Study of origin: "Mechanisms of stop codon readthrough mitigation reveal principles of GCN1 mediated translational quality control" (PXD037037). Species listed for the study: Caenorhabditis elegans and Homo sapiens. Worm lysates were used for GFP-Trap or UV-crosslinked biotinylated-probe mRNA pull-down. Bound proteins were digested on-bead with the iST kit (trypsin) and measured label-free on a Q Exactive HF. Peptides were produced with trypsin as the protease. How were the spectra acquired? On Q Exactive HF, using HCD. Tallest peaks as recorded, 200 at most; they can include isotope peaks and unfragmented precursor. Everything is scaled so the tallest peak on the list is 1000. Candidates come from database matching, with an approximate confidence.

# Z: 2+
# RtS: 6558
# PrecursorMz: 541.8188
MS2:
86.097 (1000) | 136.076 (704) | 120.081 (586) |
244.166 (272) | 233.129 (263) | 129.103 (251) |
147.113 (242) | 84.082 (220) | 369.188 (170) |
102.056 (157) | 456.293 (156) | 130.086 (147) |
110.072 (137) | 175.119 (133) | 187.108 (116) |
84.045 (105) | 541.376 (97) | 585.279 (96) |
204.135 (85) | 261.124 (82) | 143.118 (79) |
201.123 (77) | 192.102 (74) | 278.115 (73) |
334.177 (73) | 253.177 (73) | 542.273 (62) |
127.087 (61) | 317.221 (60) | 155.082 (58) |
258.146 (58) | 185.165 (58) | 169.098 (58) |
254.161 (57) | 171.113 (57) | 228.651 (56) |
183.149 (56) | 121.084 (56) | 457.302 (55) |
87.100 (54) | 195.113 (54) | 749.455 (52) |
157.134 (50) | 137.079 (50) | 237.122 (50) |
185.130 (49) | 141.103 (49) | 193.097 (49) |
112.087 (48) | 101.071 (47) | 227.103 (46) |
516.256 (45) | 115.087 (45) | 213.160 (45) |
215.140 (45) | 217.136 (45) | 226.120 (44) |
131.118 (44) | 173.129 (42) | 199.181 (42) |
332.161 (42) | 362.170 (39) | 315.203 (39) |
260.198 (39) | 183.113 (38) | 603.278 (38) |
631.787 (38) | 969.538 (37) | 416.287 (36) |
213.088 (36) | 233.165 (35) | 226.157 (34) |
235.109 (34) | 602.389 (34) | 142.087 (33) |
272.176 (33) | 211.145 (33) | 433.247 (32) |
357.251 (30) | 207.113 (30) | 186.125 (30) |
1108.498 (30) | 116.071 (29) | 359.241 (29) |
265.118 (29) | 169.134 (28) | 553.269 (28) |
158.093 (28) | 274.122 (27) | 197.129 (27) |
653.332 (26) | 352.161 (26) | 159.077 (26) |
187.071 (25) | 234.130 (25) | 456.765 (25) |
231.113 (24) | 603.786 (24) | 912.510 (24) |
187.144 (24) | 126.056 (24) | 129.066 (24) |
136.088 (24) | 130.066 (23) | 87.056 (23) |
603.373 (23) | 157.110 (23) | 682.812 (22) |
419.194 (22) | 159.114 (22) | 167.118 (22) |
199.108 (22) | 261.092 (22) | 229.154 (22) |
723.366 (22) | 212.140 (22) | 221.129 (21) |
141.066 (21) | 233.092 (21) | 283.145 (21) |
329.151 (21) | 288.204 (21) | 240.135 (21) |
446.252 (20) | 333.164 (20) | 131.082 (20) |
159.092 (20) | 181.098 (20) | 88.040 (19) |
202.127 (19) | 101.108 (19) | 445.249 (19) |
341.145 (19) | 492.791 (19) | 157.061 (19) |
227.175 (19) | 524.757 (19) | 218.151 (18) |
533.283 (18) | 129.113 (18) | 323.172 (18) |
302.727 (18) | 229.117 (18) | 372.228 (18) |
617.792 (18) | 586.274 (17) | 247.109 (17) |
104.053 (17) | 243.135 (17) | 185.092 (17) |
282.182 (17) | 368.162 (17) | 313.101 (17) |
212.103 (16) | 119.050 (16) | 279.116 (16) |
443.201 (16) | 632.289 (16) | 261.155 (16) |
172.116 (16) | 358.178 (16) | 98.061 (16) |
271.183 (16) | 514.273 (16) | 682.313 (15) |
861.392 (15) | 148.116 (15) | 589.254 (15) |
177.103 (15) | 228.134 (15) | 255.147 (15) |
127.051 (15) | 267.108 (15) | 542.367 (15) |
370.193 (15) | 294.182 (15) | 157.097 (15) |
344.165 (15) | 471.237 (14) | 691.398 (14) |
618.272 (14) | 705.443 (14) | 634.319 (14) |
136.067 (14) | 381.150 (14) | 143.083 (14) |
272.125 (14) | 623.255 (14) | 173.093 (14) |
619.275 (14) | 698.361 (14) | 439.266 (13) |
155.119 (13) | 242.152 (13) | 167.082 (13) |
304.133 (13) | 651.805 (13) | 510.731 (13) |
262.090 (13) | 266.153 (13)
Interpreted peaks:
immonium L/I: 86.097
immonium Y: 136.076
immonium F: 120.081
y1-H2O: 129.103
y1: 147.113
immonium K-NH3: 84.082
y1-NH3: 130.086
y2-NH3: 187.108
y2: 204.135
a2: 143.118
b3: 334.177
y3: 317.221
int VL-CO: 185.165
b2: 171.113
immonium F iso1: 121.084
immonium L/I iso1: 87.100
y6: 749.455
immonium Y iso1: 137.079
int VL: 213.160
y8: 969.538
y4: 416.287
y5: 602.389
int FK[Carboxymethyl]V: 433.247
y2-H2O: 186.125
y7++: 456.765
y7: 912.510
immonium K: 101.108
int GYF: 368.162
b2 iso1: 172.116
y1 iso1: 148.116
Possible peptides:
1. LGYFK[Carboxymethyl]VLGK [75%]
Measured neutral mass: 1081.623 Da